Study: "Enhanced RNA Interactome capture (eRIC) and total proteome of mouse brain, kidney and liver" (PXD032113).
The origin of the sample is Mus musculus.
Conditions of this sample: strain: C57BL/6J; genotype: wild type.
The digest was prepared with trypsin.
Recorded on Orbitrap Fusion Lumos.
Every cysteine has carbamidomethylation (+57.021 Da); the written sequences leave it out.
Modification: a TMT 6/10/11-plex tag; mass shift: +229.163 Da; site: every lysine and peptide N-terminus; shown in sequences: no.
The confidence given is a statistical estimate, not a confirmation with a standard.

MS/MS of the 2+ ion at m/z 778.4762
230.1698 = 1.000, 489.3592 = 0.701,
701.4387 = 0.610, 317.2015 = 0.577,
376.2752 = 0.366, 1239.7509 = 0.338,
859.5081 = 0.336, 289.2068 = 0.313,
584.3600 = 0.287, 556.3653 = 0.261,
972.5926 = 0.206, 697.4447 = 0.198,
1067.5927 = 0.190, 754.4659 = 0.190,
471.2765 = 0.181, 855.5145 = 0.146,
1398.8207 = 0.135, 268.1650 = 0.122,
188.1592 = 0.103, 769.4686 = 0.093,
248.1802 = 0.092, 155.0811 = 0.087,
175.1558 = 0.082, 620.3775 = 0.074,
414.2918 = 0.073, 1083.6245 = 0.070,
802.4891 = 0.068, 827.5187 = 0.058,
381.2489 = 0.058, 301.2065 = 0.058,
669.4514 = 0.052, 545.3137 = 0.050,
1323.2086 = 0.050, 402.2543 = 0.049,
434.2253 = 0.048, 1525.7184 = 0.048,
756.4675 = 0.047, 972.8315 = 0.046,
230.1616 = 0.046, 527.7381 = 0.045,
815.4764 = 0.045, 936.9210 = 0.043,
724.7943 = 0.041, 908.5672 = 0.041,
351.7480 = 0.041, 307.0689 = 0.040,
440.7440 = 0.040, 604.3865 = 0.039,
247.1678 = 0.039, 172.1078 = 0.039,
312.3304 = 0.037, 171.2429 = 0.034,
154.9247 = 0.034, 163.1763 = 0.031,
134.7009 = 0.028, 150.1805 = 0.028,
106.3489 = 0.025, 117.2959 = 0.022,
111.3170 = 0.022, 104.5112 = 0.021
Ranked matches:
#1 SPGLLGTPDLK: near certain
PTMs: only the fixed ones
Theoretical neutral mass: 1554.9387 Da
Precursor error: -0.5 ppm
Intensity explained: 79%
Bonds covered: 9 of 10
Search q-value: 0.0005
Precursor neutral mass: 1554.938 Da
Order not shown by the fragments: P2-G3
Fragment annotation:
230.1698 = 1.000 tag ion, 489.3592 = 0.701 y2,
701.4387 = 0.610 y4, 317.2015 = 0.577 b1,
376.2752 = 0.366 y1, 1239.7509 = 0.338 y10,
859.5081 = 0.336 y6, 289.2068 = 0.313 a1,
584.3600 = 0.287 b4, 556.3653 = 0.261 a4,
972.5926 = 0.206 y7, 697.4447 = 0.198 b5,
1067.5927 = 0.190 b9, 754.4659 = 0.190 b6,
471.2765 = 0.181 b3, 855.5145 = 0.146 b7,
1398.8207 = 0.135 unassigned, 268.1650 = 0.122 int PGL,
188.1592 = 0.103 unassigned, 769.4686 = 0.093 p-H2O^2,
248.1802 = 0.092 unassigned, 155.0811 = 0.087 int PG,
175.1558 = 0.082 unassigned, 620.3775 = 0.074 y10^2,
414.2918 = 0.073 unassigned, 1083.6245 = 0.070 unassigned,
802.4891 = 0.068 y5, 827.5187 = 0.058 a7,
381.2489 = 0.058 int PGLL, 301.2065 = 0.058 unassigned,
669.4514 = 0.052 a5, 545.3137 = 0.050 unassigned,
1323.2086 = 0.050 unassigned, 402.2543 = 0.049 unassigned,
434.2253 = 0.048 unassigned, 1525.7184 = 0.048 unassigned,
756.4675 = 0.047 unassigned, 972.8315 = 0.046 unassigned,
230.1616 = 0.046 unassigned, 527.7381 = 0.045 unassigned,
815.4764 = 0.045 unassigned, 936.9210 = 0.043 unassigned,
724.7943 = 0.041 unassigned, 908.5672 = 0.041 unassigned,
351.7480 = 0.041 unassigned, 307.0689 = 0.040 unassigned,
440.7440 = 0.040 unassigned, 604.3865 = 0.039 y3,
247.1678 = 0.039 unassigned, 172.1078 = 0.039 unassigned,
312.3304 = 0.037 unassigned, 171.2429 = 0.034 unassigned,
154.9247 = 0.034 unassigned, 163.1763 = 0.031 unassigned,
134.7009 = 0.028 unassigned, 150.1805 = 0.028 unassigned,
106.3489 = 0.025 unassigned, 117.2959 = 0.022 unassigned,
111.3170 = 0.022 unassigned, 104.5112 = 0.021 unassigned